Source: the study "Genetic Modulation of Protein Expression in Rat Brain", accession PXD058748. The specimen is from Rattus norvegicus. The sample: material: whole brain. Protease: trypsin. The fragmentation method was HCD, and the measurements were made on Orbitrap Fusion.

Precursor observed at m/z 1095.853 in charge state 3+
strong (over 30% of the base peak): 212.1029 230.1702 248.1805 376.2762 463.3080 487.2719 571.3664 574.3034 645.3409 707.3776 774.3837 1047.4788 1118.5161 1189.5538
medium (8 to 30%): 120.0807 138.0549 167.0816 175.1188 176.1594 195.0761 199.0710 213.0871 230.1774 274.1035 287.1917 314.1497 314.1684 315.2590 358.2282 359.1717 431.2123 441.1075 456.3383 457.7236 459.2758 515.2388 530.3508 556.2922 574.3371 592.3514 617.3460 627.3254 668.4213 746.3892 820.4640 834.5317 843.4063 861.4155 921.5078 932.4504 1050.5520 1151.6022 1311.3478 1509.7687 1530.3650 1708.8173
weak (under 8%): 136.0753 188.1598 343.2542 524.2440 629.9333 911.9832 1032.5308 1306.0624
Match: [+229.1629]-GAESAESADAAIMNNDPNFTETIDESK[+229.1629]
Chance of being right: 0.99
Chemical formula: C131[13C]8H219N33[15N]2O54S
Calculated monoisotopic mass: 3284.5396 Da
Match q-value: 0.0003
From protein: Contactin associated protein 2 (Cntnap2, A0A8I6GH02)
Species: Rattus norvegicus
Neutral mass: 3284.537 Da
Residues the ladder does not order: I12-D16, P17-F19
Matched peaks:
230.1702: cleaved tag
1047.4788: b9
774.3837: b6
645.3409: b5
1118.5161: b10
212.1029: internal PN
487.2719: b3
1189.5538: b11
574.3034: b4
707.3776: y4
463.3080: y2
376.2762: y1
592.3514: y3
274.1035: internal SAD
861.4155: b7
1151.6022: y8
120.0807: F immonium
820.4640: y5
746.3892: a6
617.3460: a5
921.5078: y6
1509.7687: y11
459.2758: a3
843.4063: b7-H2O
213.0871: internal DP
358.2282: b2
1050.5520: y7
627.3254: b5-H2O
556.2922: b4-H2O
574.3371: y3-H2O
359.1717: internal PNF
932.4504: b8
287.1917: b1